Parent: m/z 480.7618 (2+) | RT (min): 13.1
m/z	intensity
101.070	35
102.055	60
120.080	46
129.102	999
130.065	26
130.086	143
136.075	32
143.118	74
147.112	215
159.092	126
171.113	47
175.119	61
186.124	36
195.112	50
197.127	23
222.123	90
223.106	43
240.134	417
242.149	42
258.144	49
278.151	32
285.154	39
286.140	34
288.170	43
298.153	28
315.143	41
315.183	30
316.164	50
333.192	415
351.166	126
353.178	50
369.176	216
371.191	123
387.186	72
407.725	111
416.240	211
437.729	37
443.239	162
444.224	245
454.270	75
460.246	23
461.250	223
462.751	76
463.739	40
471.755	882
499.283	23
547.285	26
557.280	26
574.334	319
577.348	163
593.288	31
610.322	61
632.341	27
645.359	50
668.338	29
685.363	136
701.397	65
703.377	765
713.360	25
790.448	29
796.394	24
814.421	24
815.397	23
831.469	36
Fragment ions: 147.112 = y1 | 333.192 = y2 | 461.250 = y3 | 574.334 = y4 | 703.377 = y5 | 831.469 = y6 | 416.240 = y6^2 | 258.144 = b2 | 387.186 = b3 | 129.102 = y1-H2O | 130.086 = y1-NH3 | 315.183 = y2-H2O | 316.164 = y2-NH3 | 443.239 = y3-H2O | 444.224 = y3-NH3 | 685.363 = y5-H2O | 407.725 = y6-NH3^2 | 240.134 = b2-H2O | 369.176 = b3-H2O | 610.322 = b5-H2O | 796.394 = b6-H2O | 102.055 = a1 | 471.755 = precursor-H2O^2 | 242.149 = int IQ | 315.143 = int QW | 371.191 = int EIQ | 101.070 = imm Q | 159.092 = imm W
Best match: EKEIQWK, confident
Formula: C44H69N11O13
Calculated mass: 959.5076 Da
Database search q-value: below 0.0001
Measured neutral mass: 959.509 Da
Order not fixed by the main ion series: none

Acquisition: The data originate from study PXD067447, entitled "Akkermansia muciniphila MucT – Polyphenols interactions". The sample was obtained from Akkermansia muciniphila ATCC BAA-835. Recorded for this sample: strain: MucT (ATCC BAA-835); material: cells; medium: basal medium; treatment: vehicle control; time: 12 h. The digestion used trypsin. These are HCD spectra acquired on Orbitrap Exploris 480.